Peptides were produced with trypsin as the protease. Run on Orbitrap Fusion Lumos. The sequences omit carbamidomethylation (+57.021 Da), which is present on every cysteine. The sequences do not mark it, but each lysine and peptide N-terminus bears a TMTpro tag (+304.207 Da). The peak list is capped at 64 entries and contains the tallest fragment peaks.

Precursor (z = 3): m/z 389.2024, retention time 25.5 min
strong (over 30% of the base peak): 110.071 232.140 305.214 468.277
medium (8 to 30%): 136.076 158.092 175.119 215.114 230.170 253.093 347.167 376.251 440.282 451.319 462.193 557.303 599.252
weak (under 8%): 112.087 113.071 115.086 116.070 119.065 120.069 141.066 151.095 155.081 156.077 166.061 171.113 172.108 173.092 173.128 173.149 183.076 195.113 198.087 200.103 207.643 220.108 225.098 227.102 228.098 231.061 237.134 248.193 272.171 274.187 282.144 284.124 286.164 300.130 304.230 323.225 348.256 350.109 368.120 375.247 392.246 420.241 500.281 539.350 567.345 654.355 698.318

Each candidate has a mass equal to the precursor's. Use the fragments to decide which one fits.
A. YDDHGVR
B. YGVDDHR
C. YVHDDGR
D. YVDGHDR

The answer is C, YVHDDGR.

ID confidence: very strong
Ion assignments: 110.071 (imm(H)) | 232.140 (y2) | 305.214 (tag ion) | 468.277 (b1) | 175.119 (y1) | 440.282 (a1) | 136.076 (imm(Y)) | 347.167 (y3) | 158.092 (y1-NH3) | 462.193 (y4) | 215.114 (y2-NH3) | 599.252 (y5) | 253.093 (HD internal) | 300.130 (y5 2+) | 112.087 (imm(R-NH3)) | 567.345 (b2) | 539.350 (a2) | 237.134 (VH internal) | 698.318 (y6) | 231.061 (DD internal) | 225.098 (HD-CO internal) | 368.120 (HDD internal)